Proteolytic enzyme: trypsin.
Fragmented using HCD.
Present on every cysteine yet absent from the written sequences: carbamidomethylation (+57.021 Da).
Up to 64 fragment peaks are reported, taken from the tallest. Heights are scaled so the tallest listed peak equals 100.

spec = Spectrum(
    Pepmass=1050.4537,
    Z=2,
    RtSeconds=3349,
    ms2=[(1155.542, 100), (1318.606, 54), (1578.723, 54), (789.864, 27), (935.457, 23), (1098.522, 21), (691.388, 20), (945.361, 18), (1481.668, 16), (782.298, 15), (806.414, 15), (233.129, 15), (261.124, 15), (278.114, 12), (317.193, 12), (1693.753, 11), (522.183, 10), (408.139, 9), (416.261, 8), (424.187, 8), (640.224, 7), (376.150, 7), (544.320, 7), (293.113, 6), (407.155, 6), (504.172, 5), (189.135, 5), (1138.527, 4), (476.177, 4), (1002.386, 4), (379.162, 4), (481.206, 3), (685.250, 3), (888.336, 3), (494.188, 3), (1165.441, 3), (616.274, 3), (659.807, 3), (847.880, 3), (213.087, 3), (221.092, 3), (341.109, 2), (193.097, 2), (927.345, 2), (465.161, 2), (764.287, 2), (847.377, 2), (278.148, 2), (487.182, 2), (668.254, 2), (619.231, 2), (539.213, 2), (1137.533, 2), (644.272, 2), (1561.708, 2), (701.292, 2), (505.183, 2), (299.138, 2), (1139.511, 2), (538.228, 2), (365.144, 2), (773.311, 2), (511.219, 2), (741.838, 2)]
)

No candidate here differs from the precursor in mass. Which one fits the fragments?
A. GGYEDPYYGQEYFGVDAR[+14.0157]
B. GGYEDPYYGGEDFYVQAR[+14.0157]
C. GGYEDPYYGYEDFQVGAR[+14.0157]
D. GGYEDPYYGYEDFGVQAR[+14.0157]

Candidate C, GGYEDPYYGYEDFQVGAR[+14.0157]. Looking at matched b and y ions, we get 17 for A, 17 for B, 24 for C and 22 for D.

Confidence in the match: firm, 99%
Peak annotations: 189.135 = y1 | 317.193 = y3 | 416.261 = y4 | 544.320 = y5 | 691.388 = y6 | 806.414 = y7 | 935.457 = y8 | 1098.522 = y9 | 1155.542 = y10 | 1318.606 = y11 | 659.807 = y11++ | 1481.668 = y12 | 1578.723 = y13 | 789.864 = y13++ | 1693.753 = y14 | 847.377 = y14++ | 278.114 = b3 | 407.155 = b4 | 522.183 = b5 | 619.231 = b6 | 782.298 = b7 | 945.361 = b8 | 1002.386 = b9 | 1165.441 = b10 | 1137.533 = y10-H2O | 1561.708 = y13-NH3 | 504.172 = b5-H2O | 764.287 = b7-H2O | 927.345 = b8-H2O | 379.162 = a4 | 494.188 = a5 | 193.097 = internal-GY-CO | 213.087 = internal-DP | 221.092 = internal-GY | 233.129 = internal-PY-CO | 261.124 = internal-PY | 293.113 = internal-YE | 376.150 = internal-DPY | 408.139 = internal-YED | 424.187 = internal-PYY | 465.161 = internal-GYED | 481.206 = internal-PYYG | 539.213 = internal-DPYY | 644.272 = internal-PYYGY | 773.311 = internal-PYYGYE | 847.880 = y14++ iso1